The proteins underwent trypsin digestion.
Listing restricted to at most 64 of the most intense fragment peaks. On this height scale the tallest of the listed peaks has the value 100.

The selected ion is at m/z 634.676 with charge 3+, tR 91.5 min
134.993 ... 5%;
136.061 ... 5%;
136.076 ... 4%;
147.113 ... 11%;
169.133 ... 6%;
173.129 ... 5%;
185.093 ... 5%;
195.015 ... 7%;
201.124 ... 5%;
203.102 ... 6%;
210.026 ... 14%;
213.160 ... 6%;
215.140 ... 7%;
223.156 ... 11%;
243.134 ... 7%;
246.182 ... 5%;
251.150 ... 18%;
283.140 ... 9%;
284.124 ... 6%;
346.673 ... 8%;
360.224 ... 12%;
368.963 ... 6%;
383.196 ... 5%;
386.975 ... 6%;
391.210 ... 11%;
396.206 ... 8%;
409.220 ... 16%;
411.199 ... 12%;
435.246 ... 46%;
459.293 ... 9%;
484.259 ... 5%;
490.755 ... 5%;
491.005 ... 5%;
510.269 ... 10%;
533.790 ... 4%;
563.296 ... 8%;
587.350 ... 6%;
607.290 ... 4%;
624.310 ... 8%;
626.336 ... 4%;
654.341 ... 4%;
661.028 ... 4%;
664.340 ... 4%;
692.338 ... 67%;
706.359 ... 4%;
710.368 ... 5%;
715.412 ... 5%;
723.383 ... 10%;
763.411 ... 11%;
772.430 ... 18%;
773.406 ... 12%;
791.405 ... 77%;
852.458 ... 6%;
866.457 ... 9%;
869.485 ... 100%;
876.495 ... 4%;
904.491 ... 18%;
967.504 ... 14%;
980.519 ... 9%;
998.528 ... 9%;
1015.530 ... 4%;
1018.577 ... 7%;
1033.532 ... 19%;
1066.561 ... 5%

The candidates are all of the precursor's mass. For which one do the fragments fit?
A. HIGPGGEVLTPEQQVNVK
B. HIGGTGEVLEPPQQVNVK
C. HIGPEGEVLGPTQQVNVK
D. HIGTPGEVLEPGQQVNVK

Option D. How many b and y ions does each candidate match? 7 for A, 7 for B, 7 for C and 19 for D.

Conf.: secure, 99%
Fragment matches: {"y8": 869.485, "b8": 791.405, "b7": 692.338, "y8(2+)": 435.246, "b10": 1033.532, "y7": 772.430, "b9": 904.491, "b2": 251.150, "b4": 409.220, "int PGQQ": 411.199, "y3": 360.224, "b4-H2O": 391.210, "a8": 763.411, "a2": 223.156, "y1": 147.113, "int PGQQV": 510.269, "y9-H2O": 980.519, "y4": 459.293, "int PGQ": 283.140, "y9": 998.528, "b8(2+)": 396.206, "b6": 563.296, "int PGQQVN": 624.310, "b7(2+)": 346.673, "int LE": 243.134, "int LE-CO": 215.140, "y8-NH3": 852.458, "y5": 587.350, "int PGE": 284.124, "int VL": 213.160, "y6": 715.412, "y2": 246.182, "int PGEV": 383.196, "a9": 876.495, "a7": 664.340, "b10-H2O": 1015.530}